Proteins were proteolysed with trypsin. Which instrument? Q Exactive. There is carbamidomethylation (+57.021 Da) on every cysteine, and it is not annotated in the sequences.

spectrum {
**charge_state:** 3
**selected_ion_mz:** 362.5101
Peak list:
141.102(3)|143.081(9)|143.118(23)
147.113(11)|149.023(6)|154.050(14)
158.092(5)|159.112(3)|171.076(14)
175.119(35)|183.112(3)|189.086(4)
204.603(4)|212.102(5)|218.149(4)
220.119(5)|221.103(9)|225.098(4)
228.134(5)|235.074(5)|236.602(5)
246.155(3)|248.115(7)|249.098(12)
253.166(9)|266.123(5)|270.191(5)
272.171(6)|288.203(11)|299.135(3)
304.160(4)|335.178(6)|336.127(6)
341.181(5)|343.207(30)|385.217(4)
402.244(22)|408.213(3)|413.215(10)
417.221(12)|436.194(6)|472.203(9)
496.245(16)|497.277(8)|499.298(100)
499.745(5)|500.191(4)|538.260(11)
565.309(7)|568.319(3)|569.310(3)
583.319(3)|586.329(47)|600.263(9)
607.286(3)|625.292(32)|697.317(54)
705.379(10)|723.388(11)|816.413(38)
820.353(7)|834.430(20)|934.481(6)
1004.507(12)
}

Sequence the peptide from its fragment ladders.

Precursor neutral mass is 1084.508 Da (m/z 362.5101, charge state 3+).

y ladder, read from the C-terminal end, beginning with water plus a proton (19.018):
y1 175.119: +156.101 = R
y2 288.203: +113.084 = L/I
y3 402.244: +114.041 = N
y4 499.298: +97.054 = P
y5 586.329: +87.031 = S
y6 723.388: +137.059 = H
Between the last y ion and the whole peptide (MH+): 362.13 = a gap that this step does not resolve

The b series goes from the N-terminus, and its starting value is a proton (1.007):
b2 235.074: +234.067 = possibly M(+15.99) + S
b4 500.191: +265.117 = possibly H + Q

b 235.074 plus y 723.388 differs from the neutral mass plus two protons by 128.06 = Q

Sequence with mass gaps: {234.067}QHSPNLR. Leu and Ile weigh the same, so both are written L.

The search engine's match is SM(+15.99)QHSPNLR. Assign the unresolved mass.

SM(+15.99) accounts for the 234.067 gap (calc. 234.067).
The whole peptide comes to 1084.508 Da, against 1084.508 measured.

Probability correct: 99%
Fragment annotation:
| m/z | ion |
|---|---|
| 175.119 | y_1 |
| 288.203 | y_2 |
| 402.244 | y_3 |
| 499.298 | y_4 |
| 586.329 | y_5 |
| 723.388 | y_6 |
| 499.745 | y_8^2+ |
| 235.074 | b_2 |
| 500.191 | b_4 |
| 158.092 | y_1-NH3 |
| 270.191 | y_2-H2O |
| 385.217 | y_3-NH3 |
| 568.319 | y_5-H2O |
| 705.379 | y_6-H2O |
| 417.221 | y_7-H2O^2+ |
| 934.481 | y_8-CH4SO |
| 171.076 | b_2-CH4SO |
| 299.135 | b_3-CH4SO |
| 436.194 | b_4-CH4SO |